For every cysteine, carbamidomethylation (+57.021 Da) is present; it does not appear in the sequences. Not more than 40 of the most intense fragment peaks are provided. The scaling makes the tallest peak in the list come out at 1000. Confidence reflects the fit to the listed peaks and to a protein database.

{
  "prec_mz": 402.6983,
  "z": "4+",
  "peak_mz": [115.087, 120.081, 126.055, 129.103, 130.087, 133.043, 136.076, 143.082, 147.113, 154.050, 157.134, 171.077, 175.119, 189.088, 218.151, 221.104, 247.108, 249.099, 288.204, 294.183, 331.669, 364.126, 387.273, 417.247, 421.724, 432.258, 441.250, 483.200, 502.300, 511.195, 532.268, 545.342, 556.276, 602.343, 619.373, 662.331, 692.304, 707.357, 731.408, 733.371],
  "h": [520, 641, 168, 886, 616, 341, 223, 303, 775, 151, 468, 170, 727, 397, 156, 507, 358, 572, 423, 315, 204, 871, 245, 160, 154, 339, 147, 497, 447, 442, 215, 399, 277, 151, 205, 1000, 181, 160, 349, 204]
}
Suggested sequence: SEM[Oxidation]REVEGELERK, probability 90%
Elemental formula: C64H110N20O26S | Precursor mass error: +1.2 ppm | Protein match: Laminin subunit gamma-2 (LAMC2, Q13753) | Residues: 1051-1063 | Residues whose order the peaks leave open: S1-E7, G8-E9, E11-R12
Marked peaks:
129.103	y1-18
130.087	y1-17
147.113	y1
189.088	a2
421.724	y7-18^2+
432.258	y3
545.342	y4
731.408	y6

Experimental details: The biological material was derived from Homo sapiens. Conditions of this sample: material: integrin adhesion complexes from keratinocytes; time: 72 h culture; extract: DTBP-crosslinked integrin adhesion complex isolation, in-gel trypsin digestion. For digestion, trypsin was used. These spectra were measured on Q Exactive HF.